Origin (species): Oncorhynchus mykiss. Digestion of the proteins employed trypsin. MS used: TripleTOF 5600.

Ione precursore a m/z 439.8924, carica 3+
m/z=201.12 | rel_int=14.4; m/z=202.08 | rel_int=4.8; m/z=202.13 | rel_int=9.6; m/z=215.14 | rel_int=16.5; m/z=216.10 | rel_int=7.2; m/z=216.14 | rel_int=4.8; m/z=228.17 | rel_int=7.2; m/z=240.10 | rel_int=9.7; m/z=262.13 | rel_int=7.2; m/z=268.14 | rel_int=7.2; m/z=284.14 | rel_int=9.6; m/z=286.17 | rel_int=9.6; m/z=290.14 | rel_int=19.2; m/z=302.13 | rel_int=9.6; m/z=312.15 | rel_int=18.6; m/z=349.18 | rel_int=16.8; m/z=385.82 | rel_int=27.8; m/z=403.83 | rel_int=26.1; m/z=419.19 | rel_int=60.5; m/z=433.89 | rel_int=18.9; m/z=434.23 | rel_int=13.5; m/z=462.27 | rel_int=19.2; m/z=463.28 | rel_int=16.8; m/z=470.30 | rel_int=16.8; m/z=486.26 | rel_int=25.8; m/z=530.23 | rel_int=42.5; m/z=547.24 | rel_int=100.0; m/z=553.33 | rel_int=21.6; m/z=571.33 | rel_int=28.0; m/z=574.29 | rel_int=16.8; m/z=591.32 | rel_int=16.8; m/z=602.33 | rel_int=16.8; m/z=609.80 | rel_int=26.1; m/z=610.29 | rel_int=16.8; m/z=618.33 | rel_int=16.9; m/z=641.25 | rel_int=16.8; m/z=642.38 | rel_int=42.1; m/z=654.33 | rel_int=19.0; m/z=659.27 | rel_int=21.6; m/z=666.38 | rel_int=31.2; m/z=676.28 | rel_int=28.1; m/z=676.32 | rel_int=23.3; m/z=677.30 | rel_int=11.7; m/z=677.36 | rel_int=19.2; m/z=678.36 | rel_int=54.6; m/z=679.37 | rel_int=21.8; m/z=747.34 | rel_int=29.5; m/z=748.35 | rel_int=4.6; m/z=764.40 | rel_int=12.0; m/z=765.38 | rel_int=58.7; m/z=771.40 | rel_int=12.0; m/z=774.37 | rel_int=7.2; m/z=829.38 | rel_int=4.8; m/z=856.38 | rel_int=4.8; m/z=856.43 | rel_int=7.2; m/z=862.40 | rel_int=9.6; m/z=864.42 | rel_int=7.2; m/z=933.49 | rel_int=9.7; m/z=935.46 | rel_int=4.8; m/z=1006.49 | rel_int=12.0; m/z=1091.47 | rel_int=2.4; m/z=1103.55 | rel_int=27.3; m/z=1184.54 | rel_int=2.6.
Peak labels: y(2) 290.14, y(3) 419.19, y(4) 547.24, y(5) 676.28, y(6) 747.34, y(10)^2 609.80, b(2) 228.17, b(4) 470.30, b(5)^2 286.17, b(6) 642.38, y(4)-17 530.23, y(5)-17 659.27, b(5)-18 553.33, parent-18^3 433.89, int. TAE 302.13
Candidate peptides:
#1 VKELTAEQEDR (very high)
Modifications: none; Formula: C54H92N16O22; Theoretical neutral mass: 1316.6572 Da; Matched intensity: 38%; Cleavages seen: 8 of 10; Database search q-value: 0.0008